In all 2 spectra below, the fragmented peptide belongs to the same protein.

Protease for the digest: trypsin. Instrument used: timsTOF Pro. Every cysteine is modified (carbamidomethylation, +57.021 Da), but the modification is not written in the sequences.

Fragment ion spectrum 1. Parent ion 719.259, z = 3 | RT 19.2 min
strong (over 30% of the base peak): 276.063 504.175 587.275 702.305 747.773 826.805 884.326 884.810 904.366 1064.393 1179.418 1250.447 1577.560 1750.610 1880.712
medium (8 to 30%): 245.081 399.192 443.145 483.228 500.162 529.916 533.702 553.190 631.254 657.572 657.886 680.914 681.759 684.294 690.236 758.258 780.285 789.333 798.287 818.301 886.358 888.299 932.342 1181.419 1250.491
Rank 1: DCLDGTDEADCDSDSTDHK
Reliability: very strong, 99%
Close rivals: none
Peak labels: 276.063 = b2; 399.192 = y3; 483.228 = y4-17; 504.175 = b4; 587.275 = y5; 680.914 = y18^3+; 684.294 = y6-18; 702.305 = y6; 747.773 = y13^2+; 789.333 = y7; 798.287 = y14^2+; 818.301 = y15-17^2+; 826.805 = y15^2+; 884.326 = y16^2+; 886.358 = y8-18; 888.299 = b8-18; 904.366 = y8; 932.342 = y17-17^2+; 1064.393 = y9; 1179.418 = y10; 1250.447 = y11; 1577.560 = y14-18; 1750.610 = y16-17; 1880.712 = y17

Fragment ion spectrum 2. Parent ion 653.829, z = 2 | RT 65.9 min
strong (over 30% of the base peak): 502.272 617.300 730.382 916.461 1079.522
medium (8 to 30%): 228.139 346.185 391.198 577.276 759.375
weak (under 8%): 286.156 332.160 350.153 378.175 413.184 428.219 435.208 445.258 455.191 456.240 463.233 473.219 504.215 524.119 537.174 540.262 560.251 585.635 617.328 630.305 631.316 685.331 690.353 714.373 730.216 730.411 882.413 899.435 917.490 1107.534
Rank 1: NLYWIDGVGGGR
Reliability: very strong, 99%
Close rivals: none
Peak labels: 346.185 = y4; 391.198 = b3; 428.219 = y5-17; 463.233 = internal LYW; 502.272 = y6; 540.262 = y10^2+; 560.251 = b4-17; 577.276 = b4; 617.300 = y7; 690.353 = b5; 730.382 = y8; 899.435 = y9-17; 916.461 = y9; 1079.522 = y10

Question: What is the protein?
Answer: Low-density lipoprotein receptor-related protein 2-like (LOC115199868, A0A673X529, Salmo trutta).